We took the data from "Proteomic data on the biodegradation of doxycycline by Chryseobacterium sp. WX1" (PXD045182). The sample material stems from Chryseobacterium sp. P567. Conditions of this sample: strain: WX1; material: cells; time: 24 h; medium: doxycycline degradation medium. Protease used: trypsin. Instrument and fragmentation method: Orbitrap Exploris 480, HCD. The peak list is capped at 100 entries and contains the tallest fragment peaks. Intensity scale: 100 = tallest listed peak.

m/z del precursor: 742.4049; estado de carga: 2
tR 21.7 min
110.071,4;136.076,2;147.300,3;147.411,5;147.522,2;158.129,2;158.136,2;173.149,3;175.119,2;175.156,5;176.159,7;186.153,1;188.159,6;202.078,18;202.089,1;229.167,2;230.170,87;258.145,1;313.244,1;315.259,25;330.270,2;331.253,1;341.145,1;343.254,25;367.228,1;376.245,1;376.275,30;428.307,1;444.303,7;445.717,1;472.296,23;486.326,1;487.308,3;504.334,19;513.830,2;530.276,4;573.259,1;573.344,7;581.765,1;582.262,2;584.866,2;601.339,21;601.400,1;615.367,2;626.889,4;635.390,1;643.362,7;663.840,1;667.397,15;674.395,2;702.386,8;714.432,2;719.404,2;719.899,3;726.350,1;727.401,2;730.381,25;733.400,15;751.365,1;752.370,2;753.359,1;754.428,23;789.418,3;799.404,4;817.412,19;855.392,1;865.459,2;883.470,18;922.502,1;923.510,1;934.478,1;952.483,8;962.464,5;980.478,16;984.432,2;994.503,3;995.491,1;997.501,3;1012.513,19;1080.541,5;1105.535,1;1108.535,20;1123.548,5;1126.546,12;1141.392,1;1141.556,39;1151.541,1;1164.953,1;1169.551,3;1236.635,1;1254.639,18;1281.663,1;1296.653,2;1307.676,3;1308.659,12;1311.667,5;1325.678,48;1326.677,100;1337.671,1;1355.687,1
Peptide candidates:
#1 [TMT6plex]-IEEESYQK[TMT6plex] [moderate, 70%]
Assigned peaks: cleaved tag (230.170); y7 (1141.556); y1 (376.275); a1 (315.259); b4 (730.381); b1 (343.254); b2 (472.296); y4 (754.428); b3 (601.339); b7 (1108.535); b5 (817.412); y6 (1012.513); y2 (504.334); y5 (883.470); b6 (980.478); p-H2O²⁺ (733.400); y3 (667.397); a6 (952.483); a4 (702.386); a2 (444.303); a3 (573.344); b6-H2O (962.464); a7 (1080.541); y7-H2O (1123.548); b5-H2O (799.404); a5 (789.418); y2-NH3 (487.308); y6-H2O (994.503); y5-H2O (865.459); imm(Y) (136.076); y2-H2O (486.326); y6-NH3 (995.491)